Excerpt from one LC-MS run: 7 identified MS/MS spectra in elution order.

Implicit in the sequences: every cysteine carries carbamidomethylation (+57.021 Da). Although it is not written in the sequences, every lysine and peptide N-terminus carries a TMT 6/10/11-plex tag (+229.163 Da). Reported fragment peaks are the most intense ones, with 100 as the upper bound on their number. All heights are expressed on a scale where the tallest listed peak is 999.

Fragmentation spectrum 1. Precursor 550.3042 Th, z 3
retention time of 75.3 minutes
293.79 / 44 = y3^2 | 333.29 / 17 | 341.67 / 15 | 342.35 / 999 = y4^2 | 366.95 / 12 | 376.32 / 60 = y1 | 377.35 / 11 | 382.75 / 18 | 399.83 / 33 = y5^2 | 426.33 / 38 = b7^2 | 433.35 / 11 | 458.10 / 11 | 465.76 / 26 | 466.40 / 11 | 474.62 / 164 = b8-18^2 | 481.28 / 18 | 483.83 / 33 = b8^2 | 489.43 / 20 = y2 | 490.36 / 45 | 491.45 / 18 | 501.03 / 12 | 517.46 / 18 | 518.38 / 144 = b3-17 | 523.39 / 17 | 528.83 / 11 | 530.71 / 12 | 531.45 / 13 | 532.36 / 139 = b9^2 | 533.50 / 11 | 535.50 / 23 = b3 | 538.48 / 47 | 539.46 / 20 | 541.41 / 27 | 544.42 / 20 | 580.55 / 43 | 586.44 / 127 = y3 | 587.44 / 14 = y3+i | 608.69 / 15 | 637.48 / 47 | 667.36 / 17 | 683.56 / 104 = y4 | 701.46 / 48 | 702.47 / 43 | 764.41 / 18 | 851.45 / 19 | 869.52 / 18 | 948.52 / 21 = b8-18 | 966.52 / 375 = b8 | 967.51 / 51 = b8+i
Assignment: FSAGGDSDPPLK
Estimated probability: 99%
Alternatives: none in contention
Chemical formula: C68[13C]8H119N15[15N]2O23 | Theoretical neutral mass: 1647.8874 Da | Precursor neutral mass: 1647.891 Da

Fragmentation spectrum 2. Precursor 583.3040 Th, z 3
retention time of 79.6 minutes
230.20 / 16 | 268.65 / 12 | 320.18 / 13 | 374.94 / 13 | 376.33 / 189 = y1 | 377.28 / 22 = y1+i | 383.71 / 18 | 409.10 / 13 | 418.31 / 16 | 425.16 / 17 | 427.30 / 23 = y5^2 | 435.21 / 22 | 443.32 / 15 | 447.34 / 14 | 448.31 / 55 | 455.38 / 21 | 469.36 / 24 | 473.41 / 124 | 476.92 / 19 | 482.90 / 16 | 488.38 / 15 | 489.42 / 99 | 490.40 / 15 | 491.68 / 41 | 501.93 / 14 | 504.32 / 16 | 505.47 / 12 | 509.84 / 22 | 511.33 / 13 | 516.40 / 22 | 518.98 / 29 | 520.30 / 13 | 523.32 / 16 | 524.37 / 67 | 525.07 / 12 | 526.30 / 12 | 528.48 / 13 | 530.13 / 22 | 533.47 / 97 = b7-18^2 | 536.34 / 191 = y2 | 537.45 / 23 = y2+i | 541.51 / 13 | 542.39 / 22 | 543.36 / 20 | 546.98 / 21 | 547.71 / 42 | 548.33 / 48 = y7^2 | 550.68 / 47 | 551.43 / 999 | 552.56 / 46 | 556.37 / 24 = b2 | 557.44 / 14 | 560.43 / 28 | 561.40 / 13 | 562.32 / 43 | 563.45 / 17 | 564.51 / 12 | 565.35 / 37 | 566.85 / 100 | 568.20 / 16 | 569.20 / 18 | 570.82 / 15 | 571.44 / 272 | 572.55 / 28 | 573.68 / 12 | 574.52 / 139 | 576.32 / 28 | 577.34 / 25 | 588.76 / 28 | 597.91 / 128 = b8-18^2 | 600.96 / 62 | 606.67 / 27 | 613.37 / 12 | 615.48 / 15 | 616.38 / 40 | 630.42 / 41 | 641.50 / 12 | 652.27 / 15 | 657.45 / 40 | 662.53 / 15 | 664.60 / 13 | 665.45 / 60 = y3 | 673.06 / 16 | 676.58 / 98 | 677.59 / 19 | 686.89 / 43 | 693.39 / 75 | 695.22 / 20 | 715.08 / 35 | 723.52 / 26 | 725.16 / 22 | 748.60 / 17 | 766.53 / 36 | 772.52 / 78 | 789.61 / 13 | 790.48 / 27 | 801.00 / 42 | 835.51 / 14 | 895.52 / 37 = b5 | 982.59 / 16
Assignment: YYPLESTECK
Estimated probability: 90%
Alternatives: none in contention
Chemical formula: C73[13C]8H124N14[15N]2O24S | Theoretical neutral mass: 1746.8904 Da | Precursor neutral mass: 1746.890 Da

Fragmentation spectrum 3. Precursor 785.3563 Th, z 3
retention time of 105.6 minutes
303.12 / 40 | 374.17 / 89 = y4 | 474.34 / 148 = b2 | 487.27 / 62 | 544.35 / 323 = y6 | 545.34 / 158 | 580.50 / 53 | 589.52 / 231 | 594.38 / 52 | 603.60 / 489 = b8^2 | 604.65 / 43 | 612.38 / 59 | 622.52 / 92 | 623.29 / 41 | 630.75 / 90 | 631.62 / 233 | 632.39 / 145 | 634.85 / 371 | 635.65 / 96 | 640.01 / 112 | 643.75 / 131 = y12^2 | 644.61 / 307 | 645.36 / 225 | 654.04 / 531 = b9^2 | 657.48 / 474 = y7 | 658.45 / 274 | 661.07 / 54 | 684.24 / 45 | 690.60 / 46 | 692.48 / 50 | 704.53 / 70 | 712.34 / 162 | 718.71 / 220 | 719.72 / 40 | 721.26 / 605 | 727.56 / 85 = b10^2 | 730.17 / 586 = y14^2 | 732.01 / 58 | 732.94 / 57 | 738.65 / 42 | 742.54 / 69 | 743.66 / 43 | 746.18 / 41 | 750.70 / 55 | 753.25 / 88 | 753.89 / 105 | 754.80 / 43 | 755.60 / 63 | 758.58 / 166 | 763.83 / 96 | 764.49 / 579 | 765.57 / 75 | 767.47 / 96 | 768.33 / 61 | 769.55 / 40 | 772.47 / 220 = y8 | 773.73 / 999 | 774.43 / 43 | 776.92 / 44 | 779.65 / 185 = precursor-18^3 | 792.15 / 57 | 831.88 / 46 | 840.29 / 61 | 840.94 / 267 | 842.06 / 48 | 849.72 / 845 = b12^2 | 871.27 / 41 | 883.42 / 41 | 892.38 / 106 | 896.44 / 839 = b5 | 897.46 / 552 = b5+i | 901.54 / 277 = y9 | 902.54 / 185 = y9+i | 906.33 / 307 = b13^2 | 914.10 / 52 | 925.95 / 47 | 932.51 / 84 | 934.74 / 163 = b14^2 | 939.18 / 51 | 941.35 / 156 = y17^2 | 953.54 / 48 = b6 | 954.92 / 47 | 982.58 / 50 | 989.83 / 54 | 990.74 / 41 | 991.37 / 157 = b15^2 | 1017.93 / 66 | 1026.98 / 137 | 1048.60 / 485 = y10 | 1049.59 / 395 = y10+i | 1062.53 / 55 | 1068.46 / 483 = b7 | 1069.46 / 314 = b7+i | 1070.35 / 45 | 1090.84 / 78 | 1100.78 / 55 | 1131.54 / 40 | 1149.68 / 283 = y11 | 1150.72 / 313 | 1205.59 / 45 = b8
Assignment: EDCFDGDHTFEDIGLAAGR
Estimated probability: 99%
Alternatives: none in contention
Chemical formula: C97[13C]4H149N26[15N]O36S | Theoretical neutral mass: 2353.0484 Da | Precursor neutral mass: 2353.047 Da

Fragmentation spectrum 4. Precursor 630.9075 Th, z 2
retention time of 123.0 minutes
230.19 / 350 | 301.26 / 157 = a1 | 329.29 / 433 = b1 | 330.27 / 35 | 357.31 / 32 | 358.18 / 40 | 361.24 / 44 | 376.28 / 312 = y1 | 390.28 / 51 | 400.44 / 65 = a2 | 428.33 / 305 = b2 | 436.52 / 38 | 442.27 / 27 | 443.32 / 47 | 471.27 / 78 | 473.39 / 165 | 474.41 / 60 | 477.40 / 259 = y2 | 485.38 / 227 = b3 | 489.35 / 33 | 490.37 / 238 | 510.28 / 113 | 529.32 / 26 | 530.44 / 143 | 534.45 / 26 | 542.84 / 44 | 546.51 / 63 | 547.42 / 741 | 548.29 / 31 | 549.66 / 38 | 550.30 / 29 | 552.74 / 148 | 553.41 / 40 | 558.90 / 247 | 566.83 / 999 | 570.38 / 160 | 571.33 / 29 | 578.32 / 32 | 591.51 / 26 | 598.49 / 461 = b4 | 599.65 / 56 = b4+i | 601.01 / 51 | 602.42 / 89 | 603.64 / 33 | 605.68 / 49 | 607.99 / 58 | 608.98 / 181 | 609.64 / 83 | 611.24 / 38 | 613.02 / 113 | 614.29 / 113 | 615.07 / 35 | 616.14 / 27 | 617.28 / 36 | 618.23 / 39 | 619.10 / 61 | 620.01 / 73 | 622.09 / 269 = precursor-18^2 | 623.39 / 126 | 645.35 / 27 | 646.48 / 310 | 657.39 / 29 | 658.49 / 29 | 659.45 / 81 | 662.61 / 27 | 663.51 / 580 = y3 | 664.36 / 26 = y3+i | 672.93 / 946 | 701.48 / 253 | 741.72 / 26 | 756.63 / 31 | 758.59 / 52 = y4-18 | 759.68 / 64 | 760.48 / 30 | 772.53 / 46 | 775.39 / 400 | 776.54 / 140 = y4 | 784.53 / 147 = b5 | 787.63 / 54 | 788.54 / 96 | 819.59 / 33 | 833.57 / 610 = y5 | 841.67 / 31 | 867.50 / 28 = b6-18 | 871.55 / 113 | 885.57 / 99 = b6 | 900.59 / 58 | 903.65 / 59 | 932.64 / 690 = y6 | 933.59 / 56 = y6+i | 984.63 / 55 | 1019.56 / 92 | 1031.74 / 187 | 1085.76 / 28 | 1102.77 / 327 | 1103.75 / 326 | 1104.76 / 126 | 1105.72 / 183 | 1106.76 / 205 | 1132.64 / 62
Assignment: VVGIWTK
Estimated probability: 99%
Alternatives: none in contention
Chemical formula: C55[13C]8H103N11[15N]2O13 | Theoretical neutral mass: 1259.8007 Da | Precursor neutral mass: 1259.800 Da

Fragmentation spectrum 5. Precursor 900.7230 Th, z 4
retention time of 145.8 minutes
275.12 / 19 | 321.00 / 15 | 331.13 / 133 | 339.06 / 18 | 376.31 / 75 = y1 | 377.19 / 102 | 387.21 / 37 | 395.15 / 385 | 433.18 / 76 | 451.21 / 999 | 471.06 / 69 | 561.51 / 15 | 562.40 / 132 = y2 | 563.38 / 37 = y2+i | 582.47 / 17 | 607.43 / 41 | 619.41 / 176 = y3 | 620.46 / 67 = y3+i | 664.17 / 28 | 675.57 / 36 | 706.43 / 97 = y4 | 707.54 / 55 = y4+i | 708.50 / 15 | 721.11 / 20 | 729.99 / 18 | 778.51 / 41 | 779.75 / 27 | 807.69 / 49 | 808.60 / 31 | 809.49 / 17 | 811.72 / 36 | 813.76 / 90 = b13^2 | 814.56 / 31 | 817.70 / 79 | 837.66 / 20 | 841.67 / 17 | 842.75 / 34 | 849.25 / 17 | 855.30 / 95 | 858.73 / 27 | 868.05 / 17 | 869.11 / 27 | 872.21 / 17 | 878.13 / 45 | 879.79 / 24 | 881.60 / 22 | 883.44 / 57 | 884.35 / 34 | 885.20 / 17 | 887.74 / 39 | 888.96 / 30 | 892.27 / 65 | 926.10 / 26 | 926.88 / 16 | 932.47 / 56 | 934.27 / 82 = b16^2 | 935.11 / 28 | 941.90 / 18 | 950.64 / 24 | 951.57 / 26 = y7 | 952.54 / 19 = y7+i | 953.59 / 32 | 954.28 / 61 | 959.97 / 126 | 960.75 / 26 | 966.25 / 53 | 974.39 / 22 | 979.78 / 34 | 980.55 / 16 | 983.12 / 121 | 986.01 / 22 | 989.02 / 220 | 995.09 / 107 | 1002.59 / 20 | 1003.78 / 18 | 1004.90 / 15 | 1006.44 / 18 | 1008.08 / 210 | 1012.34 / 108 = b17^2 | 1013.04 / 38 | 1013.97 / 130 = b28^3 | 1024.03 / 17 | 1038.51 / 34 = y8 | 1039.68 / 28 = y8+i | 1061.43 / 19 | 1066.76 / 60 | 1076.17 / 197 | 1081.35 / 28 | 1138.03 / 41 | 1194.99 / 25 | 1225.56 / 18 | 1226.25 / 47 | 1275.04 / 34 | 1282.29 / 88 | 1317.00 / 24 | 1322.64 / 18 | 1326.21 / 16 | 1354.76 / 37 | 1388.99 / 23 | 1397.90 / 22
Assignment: SQHSGVDICINNAGLARPDTLLSGSTSGWK
Estimated probability: 99%
Alternatives: none in contention
Chemical formula: C148[13C]8H253N43[15N]2O50S | Theoretical neutral mass: 3598.8568 Da | Precursor neutral mass: 3598.863 Da

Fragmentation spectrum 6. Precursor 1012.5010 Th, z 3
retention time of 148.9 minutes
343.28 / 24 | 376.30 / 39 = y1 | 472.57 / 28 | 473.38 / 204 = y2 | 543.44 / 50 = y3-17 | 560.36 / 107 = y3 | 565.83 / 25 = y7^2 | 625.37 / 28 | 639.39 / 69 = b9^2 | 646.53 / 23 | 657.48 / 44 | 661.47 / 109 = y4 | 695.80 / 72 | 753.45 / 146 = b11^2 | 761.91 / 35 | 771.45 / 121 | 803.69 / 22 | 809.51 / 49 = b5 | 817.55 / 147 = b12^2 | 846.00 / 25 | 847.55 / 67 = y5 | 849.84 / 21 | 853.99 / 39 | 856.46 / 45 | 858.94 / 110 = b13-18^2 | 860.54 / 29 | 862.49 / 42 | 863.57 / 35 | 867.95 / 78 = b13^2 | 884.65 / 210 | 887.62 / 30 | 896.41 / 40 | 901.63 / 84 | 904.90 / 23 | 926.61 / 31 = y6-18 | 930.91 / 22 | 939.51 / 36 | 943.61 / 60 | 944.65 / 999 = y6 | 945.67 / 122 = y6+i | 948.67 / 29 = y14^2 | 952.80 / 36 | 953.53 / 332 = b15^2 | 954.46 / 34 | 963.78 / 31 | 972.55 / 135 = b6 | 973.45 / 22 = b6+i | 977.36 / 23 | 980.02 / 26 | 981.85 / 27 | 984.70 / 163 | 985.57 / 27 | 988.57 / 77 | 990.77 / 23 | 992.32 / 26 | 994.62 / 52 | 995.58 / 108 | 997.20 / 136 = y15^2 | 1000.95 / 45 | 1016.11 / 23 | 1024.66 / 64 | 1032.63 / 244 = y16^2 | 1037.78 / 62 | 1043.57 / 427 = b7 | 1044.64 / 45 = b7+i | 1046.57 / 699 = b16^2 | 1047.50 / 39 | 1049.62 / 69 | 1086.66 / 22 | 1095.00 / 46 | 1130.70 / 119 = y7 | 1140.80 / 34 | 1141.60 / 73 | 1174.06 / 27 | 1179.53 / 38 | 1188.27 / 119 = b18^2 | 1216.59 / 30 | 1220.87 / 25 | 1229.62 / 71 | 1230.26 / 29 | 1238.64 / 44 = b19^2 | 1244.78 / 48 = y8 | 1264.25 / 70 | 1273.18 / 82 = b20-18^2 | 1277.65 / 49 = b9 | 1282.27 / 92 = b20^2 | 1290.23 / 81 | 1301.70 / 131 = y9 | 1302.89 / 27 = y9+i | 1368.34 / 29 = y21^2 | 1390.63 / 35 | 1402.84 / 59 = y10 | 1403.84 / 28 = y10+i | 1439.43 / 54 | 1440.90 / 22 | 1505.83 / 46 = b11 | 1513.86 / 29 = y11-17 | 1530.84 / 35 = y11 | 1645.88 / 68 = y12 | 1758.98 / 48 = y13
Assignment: AGCQYYAPHLDQTGNWPWTSPK
Estimated probability: 99%
Alternatives: none in contention
Chemical formula: C133[13C]8H201N33[15N]2O38S | Theoretical neutral mass: 3034.4802 Da | Precursor neutral mass: 3034.481 Da

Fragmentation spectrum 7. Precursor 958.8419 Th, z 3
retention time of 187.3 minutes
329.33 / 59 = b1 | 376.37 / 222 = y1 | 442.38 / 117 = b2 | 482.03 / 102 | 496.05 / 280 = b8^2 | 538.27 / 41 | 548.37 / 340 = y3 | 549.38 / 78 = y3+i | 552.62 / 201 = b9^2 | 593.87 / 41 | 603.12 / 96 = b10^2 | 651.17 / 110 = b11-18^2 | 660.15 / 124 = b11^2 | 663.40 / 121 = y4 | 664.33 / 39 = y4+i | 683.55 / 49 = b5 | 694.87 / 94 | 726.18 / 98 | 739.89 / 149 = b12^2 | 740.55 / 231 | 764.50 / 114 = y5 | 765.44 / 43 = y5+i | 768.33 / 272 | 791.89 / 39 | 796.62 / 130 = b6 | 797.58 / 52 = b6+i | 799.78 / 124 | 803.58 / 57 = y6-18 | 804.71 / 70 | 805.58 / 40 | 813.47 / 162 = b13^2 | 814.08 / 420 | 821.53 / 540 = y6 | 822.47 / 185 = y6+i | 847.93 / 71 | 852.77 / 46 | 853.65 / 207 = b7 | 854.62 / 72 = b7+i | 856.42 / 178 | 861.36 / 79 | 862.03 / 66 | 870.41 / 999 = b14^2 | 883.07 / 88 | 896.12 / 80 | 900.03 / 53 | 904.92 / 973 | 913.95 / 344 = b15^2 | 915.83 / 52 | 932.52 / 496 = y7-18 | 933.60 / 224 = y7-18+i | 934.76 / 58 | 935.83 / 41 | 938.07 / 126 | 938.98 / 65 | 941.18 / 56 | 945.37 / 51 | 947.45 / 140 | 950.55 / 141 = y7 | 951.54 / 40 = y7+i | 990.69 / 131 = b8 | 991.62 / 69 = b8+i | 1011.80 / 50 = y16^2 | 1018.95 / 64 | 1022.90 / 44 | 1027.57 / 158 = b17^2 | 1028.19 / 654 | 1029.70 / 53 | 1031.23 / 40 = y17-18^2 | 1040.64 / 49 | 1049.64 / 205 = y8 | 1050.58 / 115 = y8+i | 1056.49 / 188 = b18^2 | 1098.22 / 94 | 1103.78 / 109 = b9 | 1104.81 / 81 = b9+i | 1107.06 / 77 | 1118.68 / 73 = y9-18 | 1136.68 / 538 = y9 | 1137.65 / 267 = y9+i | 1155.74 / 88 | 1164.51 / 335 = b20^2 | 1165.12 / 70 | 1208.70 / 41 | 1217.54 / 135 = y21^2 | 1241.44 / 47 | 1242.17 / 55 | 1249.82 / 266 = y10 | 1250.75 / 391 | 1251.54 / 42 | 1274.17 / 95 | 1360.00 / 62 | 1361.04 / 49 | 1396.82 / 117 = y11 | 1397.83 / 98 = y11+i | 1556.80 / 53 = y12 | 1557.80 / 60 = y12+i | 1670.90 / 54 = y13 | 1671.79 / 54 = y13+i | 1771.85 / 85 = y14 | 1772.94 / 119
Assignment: VLPSGIGHITNCFLSVEGTDGDK
Estimated probability: 99%
Alternatives: none in contention
Chemical formula: C120[13C]8H206N30[15N]2O40S | Theoretical neutral mass: 2873.4999 Da | Precursor neutral mass: 2873.504 Da

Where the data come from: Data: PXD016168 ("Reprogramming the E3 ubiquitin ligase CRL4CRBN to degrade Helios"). The sample originates from Homo sapiens. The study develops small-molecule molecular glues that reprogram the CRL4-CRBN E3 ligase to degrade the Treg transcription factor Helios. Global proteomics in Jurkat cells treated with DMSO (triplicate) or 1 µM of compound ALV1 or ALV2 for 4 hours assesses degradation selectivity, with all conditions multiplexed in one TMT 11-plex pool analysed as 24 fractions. Experimental condition: run type: fraction series; strain: Jurkat; material: cells; health: T-cell acute lymphoblastic leukemia cell line; time: 4 hours; tmt channels: vehicle (DMSO) x3, ALV1 1 µM, ALV2 1 µM; fraction: 16. Enzymatic digestion was performed using trypsin. MS2 spectra: CID, acquired on Orbitrap Fusion Lumos. Fragments were measured at unit resolution, so match them within 0.5 m/z.